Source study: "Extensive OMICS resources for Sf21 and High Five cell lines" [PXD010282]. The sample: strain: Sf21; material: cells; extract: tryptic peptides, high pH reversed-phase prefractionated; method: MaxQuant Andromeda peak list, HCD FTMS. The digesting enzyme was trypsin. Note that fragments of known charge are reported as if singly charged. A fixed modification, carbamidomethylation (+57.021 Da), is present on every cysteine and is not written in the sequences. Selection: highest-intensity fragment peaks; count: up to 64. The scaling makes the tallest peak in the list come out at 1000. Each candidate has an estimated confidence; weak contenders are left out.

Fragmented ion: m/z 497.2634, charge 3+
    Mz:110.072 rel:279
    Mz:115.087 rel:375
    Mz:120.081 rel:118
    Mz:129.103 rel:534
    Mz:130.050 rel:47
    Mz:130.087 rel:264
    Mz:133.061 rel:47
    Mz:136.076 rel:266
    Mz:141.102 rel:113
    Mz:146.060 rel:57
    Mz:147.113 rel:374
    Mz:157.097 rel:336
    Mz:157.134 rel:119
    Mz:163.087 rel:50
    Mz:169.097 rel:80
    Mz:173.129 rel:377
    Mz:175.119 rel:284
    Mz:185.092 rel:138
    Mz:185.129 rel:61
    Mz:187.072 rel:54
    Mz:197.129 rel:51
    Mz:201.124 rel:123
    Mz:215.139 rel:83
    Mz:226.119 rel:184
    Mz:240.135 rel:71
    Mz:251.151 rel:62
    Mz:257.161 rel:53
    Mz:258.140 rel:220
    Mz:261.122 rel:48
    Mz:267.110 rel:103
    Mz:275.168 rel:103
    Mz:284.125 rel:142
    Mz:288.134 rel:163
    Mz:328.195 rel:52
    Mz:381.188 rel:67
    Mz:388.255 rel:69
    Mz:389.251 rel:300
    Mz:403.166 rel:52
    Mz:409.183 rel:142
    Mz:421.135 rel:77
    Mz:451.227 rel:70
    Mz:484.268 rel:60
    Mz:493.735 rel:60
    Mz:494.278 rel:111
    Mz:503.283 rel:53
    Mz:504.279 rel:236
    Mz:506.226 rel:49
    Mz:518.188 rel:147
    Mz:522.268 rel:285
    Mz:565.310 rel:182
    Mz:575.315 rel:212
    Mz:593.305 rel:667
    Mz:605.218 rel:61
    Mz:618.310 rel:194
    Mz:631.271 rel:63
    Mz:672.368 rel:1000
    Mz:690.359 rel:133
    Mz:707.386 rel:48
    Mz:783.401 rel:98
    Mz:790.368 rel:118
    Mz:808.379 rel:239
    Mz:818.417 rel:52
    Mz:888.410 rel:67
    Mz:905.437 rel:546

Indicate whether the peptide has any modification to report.
No.

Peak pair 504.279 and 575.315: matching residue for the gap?
The difference is 71.036, which corresponds to alanine (A), residue mass 71.037.

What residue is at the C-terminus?
Arginine, R.

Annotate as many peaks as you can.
{"175.119": "y1", "389.251": "y3", "504.279": "y4", "575.315": "y5", "672.368": "y6", "409.183": "b4", "522.268": "b5", "593.305": "b6", "690.359": "b7", "818.417": "b8", "783.401": "y7-17", "115.087": "a2", "381.188": "a4", "565.310": "a6", "284.125": "internal-PAD", "451.227": "internal-AEHL", "110.072": "H immonium"}

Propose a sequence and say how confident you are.
- AAEHLAPQPADLTR - 0.99

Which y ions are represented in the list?
y1, y3, y4, y5 and y6.

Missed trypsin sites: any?
It has none.

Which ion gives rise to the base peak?
The peak at m/z 672.368 is y6: the last 6 residues (PADLTR), charge 1+.

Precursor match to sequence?
The expected m/z is 497.2634, making the error -0.1 ppm.